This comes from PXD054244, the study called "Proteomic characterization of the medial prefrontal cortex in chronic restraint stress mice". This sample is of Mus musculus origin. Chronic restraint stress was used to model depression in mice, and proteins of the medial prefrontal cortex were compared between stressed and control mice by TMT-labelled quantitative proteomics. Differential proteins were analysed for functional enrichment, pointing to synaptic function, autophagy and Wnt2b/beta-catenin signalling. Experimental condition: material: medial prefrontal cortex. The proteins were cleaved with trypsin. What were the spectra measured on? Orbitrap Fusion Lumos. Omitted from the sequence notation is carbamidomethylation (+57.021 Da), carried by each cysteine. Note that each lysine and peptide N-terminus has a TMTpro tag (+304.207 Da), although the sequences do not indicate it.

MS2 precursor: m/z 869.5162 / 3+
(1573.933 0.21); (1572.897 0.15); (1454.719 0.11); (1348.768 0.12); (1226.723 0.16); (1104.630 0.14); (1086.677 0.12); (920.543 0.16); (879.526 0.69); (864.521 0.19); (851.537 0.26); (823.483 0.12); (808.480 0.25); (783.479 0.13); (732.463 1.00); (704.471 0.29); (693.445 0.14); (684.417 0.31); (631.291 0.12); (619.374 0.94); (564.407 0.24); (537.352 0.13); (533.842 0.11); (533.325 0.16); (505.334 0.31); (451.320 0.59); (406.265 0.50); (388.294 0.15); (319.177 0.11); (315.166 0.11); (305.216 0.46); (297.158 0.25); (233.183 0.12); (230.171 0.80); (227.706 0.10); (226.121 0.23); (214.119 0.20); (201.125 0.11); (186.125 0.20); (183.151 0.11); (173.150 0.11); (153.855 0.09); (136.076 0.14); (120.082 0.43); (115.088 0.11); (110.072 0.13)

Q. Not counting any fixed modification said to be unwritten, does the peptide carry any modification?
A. Modifications to report: none.

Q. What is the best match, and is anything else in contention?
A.
1. TVNLFPQYVKDEIK (probable)

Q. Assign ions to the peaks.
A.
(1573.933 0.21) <?>; (1572.897 0.15) <?>; (1454.719 0.11) <?>; (1348.768 0.12) <b9-H2O>; (1226.723 0.16) <?>; (1104.630 0.14) <b7>; (1086.677 0.12) <?>; (920.543 0.16) <?>; (879.526 0.69) <b5>; (864.521 0.19) <y9++>; (851.537 0.26) <a5>; (823.483 0.12) <?>; (808.480 0.25) <y4>; (783.479 0.13) <?>; (732.463 1.00) <b4>; (704.471 0.29) <a4>; (693.445 0.14) <y3>; (684.417 0.31) <?>; (631.291 0.12) <?>; (619.374 0.94) <b3>; (564.407 0.24) <y2>; (537.352 0.13) <?>; (533.842 0.11) <?>; (533.325 0.16) <?>; (505.334 0.31) <b2>; (451.320 0.59) <y1>; (406.265 0.50) <b1>; (388.294 0.15) <?>; (319.177 0.11) <?>; (315.166 0.11) <?>; (305.216 0.46) <tag ion>; (297.158 0.25) <?>; (233.183 0.12) <?>; (230.171 0.80) <?>; (227.706 0.10) <?>; (226.121 0.23) <internal PQ>; (214.119 0.20) <internal VN>; (201.125 0.11) <?>; (186.125 0.20) <internal VN-CO>; (183.151 0.11) <?>; (173.150 0.11) <?>; (153.855 0.09) <?>; (136.076 0.14) <imm(Y)>; (120.082 0.43) <imm(F)>; (115.088 0.11) <?>; (110.072 0.13) <?>

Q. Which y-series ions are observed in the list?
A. y1, y2, y3, y4 and y9.